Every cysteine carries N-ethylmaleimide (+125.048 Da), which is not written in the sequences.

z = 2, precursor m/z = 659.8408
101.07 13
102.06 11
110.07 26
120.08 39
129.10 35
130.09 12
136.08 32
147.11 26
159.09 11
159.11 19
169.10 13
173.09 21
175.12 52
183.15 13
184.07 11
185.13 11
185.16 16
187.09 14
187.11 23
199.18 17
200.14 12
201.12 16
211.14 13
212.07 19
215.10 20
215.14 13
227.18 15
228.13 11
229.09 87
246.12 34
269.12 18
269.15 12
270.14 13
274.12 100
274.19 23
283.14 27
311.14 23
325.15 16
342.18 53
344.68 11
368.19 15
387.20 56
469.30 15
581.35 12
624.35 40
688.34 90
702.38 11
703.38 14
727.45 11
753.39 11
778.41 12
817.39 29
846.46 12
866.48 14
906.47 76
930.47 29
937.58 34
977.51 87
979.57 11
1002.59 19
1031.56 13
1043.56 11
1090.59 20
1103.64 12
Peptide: NNLAGAEDLFVR 99%
Bonds covered: 6 of 11
Protein's organism: Drosophila melanogaster
Precursor neutral mass: 1317.667 Da
Peak assignments: 102.06 imm E; 120.08 imm F; 175.12 y(1); 212.07 b(2)-NH3; 229.09 b(2); 274.19 y(2); 325.15 b(3)-NH3; 342.18 b(3); 778.41 y(6); 906.47 y(8); 977.51 y(9); 1090.59 y(10)

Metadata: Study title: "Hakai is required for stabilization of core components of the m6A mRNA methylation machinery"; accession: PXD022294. Species: Drosophila melanogaster. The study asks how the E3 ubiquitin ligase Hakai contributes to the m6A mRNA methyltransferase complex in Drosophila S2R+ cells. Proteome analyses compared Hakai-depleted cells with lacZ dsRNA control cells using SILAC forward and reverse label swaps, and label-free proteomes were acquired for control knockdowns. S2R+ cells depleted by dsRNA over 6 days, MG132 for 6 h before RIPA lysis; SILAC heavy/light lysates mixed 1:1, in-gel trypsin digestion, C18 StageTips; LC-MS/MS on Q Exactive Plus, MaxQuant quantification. The sample: strain: S2R+; material: cells; genotype: control knockdown (lacZ dsRNA). The enzyme used for digestion was trypsin. Run on Q Exactive Plus, fragmented with HCD.